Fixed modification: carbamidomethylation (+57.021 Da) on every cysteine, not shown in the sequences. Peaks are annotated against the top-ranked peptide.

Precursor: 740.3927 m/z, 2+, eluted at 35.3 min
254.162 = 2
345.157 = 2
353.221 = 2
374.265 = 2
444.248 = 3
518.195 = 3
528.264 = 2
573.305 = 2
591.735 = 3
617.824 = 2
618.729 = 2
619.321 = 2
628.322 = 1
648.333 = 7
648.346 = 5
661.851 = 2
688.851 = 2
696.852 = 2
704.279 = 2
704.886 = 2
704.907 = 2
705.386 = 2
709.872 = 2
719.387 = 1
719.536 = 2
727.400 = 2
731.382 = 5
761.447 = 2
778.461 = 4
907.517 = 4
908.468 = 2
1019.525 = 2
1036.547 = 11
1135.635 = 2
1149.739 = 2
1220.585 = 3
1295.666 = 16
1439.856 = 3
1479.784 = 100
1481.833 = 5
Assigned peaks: 345.157 b3+, 518.195 int CVEE, 648.333 y10++, 704.886 y11++, 705.386 y11++ M+1, 731.382 parent-H2O++, 761.447 y6-NH3+, 778.461 y6+, 907.517 y7+, 1019.525 y8-NH3+, 1036.547 y8+, 1135.635 y9+, 1220.585 b10+, 1295.666 y10+, 1479.784 parent+
Call: ALCVEETRFNIK - 0.90
Precursor error: +10.6 ppm; Explained intensity: 75%; Backbone bonds with an ion: 7 of 11; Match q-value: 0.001; Residues the ladder does not order: T7-N10, I11-K12

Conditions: organism=Arabidopsis thaliana. Digestion protease: trypsin. Mass spectrometer: timsTOF Pro. Fragmentation method: CID.